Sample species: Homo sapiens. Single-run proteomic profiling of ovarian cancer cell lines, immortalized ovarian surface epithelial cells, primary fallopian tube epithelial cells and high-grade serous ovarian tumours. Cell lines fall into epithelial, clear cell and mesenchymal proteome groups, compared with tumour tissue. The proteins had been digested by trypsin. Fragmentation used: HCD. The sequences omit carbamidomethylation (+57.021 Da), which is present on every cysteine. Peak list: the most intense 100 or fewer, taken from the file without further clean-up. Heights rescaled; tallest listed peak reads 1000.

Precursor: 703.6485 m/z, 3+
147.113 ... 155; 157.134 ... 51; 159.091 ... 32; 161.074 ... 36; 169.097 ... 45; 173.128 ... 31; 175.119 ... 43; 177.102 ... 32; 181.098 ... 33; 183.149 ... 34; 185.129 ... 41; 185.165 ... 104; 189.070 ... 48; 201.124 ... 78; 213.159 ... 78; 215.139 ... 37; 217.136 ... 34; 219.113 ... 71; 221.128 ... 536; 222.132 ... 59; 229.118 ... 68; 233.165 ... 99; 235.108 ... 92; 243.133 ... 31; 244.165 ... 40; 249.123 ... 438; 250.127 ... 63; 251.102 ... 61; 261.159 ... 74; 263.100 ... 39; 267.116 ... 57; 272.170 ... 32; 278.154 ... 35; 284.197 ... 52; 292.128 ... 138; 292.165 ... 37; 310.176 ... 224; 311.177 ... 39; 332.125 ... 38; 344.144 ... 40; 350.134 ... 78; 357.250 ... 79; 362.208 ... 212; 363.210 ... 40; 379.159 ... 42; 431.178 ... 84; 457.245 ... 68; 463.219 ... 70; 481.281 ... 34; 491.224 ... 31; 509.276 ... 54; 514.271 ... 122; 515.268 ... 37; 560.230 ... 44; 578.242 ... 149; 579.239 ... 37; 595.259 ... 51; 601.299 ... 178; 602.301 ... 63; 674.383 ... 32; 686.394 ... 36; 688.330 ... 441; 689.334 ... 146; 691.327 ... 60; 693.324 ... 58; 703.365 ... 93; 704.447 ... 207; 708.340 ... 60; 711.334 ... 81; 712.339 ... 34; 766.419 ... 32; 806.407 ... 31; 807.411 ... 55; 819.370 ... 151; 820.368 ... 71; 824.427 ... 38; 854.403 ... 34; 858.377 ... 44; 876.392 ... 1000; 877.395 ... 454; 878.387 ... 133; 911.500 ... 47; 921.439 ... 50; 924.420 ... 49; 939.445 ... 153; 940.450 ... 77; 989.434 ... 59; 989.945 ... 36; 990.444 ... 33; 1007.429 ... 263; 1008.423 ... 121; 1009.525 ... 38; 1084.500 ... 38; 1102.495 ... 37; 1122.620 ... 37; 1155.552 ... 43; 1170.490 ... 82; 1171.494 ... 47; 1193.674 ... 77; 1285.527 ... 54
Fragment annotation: {"147.113": "y1", "161.074": "MG-28 internal", "189.070": "MG internal", "201.124": "DL-28 internal", "221.128": "a2", "222.132": "a2 13C", "229.118": "DL internal", "233.165": "FI-28 internal", "235.108": "FS internal", "249.123": "b2", "250.127": "b2 13C", "261.159": "FI internal", "292.128": "SGF internal", "292.165": "y2-18", "310.176": "y2", "311.177": "y2 13C", "332.125": "FSD-18 internal", "344.144": "DLD internal", "350.134": "FSD internal", "362.208": "b3", "363.210": "b3 13C", "379.159": "SSGF internal", "431.178": "SDLD internal", "457.245": "y3", "463.219": "IFSD internal", "481.281": "a4", "509.276": "b4", "514.271": "y4", "601.299": "y5", "602.301": "y5 13C", "688.330": "y6", "689.334": "y6 13C", "693.324": "b6-18", "711.334": "b6", "712.339": "b6 13C", "806.407": "b7-18", "819.370": "y7", "820.368": "y7 13C", "824.427": "b7", "858.377": "y8-18", "876.392": "y8", "877.395": "y8 13C", "921.439": "b8-18", "939.445": "b8", "940.450": "b8 13C", "1007.429": "y9", "1008.423": "y9 13C", "1084.500": "b9-18", "1170.490": "y10", "1171.494": "y10 13C", "1285.527": "y11"}
Candidate: TFIFSDLDYMGMSSGFYK, confident
Molecular formula: C98H137N19O29S2
Monoisotopic mass: 2107.9271 Da
Explained intensity: 72%
Bond coverage: 15 of 17
Source protein: Tryptophan--tRNA ligase, cytoplasmic (WARS1, P23381)
Species: Homo sapiens